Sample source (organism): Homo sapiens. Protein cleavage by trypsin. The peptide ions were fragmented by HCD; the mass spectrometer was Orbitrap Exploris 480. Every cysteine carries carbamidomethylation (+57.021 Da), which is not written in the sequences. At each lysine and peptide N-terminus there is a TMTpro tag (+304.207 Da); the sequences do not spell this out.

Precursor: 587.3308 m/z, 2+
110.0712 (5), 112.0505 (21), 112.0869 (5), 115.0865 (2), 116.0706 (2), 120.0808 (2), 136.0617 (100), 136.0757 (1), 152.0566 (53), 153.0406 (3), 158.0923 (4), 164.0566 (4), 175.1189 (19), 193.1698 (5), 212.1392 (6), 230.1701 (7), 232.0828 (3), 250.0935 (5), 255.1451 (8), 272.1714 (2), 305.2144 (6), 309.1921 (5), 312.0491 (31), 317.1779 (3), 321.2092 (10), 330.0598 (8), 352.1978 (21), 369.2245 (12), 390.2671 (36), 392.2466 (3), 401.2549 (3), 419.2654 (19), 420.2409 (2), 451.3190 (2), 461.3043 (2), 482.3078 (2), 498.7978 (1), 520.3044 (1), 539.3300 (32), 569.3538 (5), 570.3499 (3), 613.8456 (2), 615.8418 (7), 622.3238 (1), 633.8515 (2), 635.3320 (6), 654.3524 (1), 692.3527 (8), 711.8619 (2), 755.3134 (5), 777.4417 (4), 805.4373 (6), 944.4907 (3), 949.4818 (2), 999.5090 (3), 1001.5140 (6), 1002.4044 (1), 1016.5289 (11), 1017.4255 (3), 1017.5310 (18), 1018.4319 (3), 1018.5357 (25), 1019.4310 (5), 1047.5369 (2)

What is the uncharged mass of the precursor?
Neutral mass = 2 × (m/z − 1.00728) = 1172.647 Da.

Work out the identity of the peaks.
539.3300 y5, 352.1978 y3-NH3, 175.1189 y1, 369.2245 y3, 692.3527 b4, 255.1451 y2-NH3, 805.4373 b5, 305.2144 tag ion, 635.3320 b3, 112.0869 immonium R-NH3, 777.4417 a5, 158.0923 y1-NH3, 392.2466 b1, 272.1714 y2, 482.3078 y4, 654.3524 y6, 520.3044 b2

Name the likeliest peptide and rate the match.
  SQDGLPPR [0.99]